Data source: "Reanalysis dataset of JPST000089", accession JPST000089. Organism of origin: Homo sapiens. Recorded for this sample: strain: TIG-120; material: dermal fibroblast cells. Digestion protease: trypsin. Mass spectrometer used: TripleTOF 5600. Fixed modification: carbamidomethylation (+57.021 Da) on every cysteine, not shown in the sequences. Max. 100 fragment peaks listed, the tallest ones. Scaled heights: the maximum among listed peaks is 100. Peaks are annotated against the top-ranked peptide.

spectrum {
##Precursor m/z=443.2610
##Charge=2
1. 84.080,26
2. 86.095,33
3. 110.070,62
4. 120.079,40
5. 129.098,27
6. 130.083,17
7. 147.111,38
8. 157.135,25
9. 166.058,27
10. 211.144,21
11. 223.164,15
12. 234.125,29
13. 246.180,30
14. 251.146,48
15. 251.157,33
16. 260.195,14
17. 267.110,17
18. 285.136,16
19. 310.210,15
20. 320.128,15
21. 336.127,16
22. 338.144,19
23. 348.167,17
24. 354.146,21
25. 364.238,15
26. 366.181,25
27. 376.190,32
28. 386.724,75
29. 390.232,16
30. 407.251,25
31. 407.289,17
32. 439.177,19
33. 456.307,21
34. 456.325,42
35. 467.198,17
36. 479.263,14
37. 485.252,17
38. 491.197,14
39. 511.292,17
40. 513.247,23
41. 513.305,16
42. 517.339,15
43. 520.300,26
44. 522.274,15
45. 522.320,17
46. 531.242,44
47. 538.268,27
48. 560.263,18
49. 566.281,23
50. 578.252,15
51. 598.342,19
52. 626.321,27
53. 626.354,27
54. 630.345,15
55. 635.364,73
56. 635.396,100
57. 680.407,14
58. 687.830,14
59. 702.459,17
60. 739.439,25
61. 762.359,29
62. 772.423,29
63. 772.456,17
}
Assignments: 84.08 = immonium K-NH3 | 86.10 = immonium L/I | 110.07 = immonium H | 120.08 = immonium F | 130.08 = y1-NH3 | 147.11 = y1 | 251.15 = b2 | 260.20 = y2 | 364.24 = b3 | 386.72 = y6^2+ | 390.23 = y3-NH3 | 479.26 = b4 | 626.32 = b5 | 635.36 = y5 | 772.42 = y6
Best match: IHLDFLK
Conf.: high
Lower-ranked matches: n/a
Mods: none
Matched intensity: 32%
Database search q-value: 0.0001